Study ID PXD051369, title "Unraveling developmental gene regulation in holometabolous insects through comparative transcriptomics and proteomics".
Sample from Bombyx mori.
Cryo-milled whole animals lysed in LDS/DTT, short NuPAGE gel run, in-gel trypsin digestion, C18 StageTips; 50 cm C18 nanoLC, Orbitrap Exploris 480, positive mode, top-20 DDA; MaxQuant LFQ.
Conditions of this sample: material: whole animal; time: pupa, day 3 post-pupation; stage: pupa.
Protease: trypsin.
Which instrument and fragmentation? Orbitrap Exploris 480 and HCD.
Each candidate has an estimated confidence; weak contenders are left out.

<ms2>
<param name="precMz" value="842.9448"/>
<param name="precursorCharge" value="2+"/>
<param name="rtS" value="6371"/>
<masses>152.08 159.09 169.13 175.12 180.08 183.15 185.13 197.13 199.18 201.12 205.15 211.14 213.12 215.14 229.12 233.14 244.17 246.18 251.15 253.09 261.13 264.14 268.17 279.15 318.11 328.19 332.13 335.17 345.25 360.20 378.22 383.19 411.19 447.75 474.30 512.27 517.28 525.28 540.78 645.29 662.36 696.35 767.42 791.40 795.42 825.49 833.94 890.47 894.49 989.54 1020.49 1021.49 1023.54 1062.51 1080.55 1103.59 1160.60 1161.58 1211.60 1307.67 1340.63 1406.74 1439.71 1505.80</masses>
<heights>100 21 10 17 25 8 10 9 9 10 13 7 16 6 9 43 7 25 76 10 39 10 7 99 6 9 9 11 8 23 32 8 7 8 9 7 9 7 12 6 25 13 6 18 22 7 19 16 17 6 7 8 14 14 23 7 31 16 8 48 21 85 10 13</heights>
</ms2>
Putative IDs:
* [+42.0106]-HVVFGNVVEGMEVVK, 0.45
Interpreted peaks:
| m/z | ion |
|---|---|
| 246.18 | y(2) |
| 345.25 | y(3) |
| 474.30 | y(4) |
| 662.36 | y(6) |
| 791.40 | y(7) |
| 890.47 | y(8) |
| 989.54 | y(9) |
| 1103.59 | y(10) |
| 1160.60 | y(11) |
| 1307.67 | y(12) |
| 1406.74 | y(13) |
| 1505.80 | y(14) |
| 180.08 | b(1) |
| 279.15 | b(2) |
| 378.22 | b(3) |
| 525.28 | b(4) |
| 696.35 | b(6) |
| 795.42 | b(7) |
| 894.49 | b(8) |
| 447.75 | b(8)++ |
| 512.27 | b(9)++ |
| 1080.55 | b(10) |
| 540.78 | b(10)++ |
| 1211.60 | b(11) |
| 1340.63 | b(12) |
| 1439.71 | b(13) |
| 261.13 | b(2)-H2O |
| 360.20 | b(3)-H2O |
| 152.08 | a(1) |
| 251.15 | a(2) |
| 767.42 | a(7) |
| 833.94 | p-H2O++ |
| 201.12 | int. VE-CO |
| 229.12 | int. VE |
| 328.19 | int. VVE |